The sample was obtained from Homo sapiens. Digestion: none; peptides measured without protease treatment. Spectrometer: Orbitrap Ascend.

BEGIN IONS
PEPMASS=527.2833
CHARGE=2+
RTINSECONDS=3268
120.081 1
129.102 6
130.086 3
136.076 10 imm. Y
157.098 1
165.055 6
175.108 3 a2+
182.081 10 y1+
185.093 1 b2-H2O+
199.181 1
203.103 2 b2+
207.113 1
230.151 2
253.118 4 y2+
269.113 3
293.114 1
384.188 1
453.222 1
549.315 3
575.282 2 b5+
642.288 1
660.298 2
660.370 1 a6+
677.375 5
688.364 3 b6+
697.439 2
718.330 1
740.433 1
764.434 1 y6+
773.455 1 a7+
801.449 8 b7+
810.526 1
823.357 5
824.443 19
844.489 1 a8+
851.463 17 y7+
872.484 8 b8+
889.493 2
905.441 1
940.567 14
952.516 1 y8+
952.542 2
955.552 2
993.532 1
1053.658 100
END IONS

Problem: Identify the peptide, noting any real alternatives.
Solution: TTSERIIAY
Conf.: 99%

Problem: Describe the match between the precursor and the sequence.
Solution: By calculation the m/z is 527.2824, which means an error of +1.7 ppm.

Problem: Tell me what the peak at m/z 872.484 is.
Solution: What appears at m/z 872.484 is b8+, namely the first 8 residues (TTSERIIA), charge 1+.